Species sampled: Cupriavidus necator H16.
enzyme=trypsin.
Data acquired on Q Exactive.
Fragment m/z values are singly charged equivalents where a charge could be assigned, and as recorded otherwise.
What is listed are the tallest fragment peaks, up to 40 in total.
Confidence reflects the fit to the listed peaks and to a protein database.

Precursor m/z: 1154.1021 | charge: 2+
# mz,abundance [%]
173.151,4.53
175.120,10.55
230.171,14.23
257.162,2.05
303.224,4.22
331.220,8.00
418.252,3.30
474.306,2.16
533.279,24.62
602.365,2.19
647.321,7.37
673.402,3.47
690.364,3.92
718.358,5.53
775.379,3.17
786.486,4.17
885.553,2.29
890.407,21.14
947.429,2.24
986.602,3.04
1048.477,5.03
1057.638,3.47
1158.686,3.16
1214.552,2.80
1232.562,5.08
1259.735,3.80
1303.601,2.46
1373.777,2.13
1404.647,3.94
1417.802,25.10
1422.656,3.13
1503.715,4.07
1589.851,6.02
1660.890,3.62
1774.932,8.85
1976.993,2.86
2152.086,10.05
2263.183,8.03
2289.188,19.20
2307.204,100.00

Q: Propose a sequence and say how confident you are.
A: (tmt)-TSDNAGDGTTTATVLAQSIVR, probability 99%

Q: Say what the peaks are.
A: 175.12 (y1); 474.31 (y4); 602.37 (y5); 673.40 (y6); 786.49 (y7); 885.55 (y8); 986.60 (y9); 1057.64 (y10); 1158.69 (y11); 1259.74 (y12); 1417.80 (y14); 1589.85 (y16); 1660.89 (y17); 1774.93 (y18); 1976.99 (y20); 331.22 (b1); 418.25 (b2); 533.28 (b3); 647.32 (b4); 718.36 (b5); 775.38 (b6); 890.41 (b7); 947.43 (b8); 1048.48 (b9); 1422.66 (b13); 257.16 (y2-NH3); 1232.56 (b11-H2O); 1303.60 (b12-H2O); 1404.65 (b13-H2O); 1503.72 (b14-H2O); 303.22 (a1); 690.36 (a5); 2307.20 (precursor); 230.17 (whole tag)

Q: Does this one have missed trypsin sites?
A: None were missed.

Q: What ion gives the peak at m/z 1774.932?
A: m/z 1774.932 is y18: the last 18 residues (NAGDGTTTATVLAQSIVR), charge 1+.

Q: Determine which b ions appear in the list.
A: b1, b2, b3, b4, b5, b6, b7, b8, b9 and b13.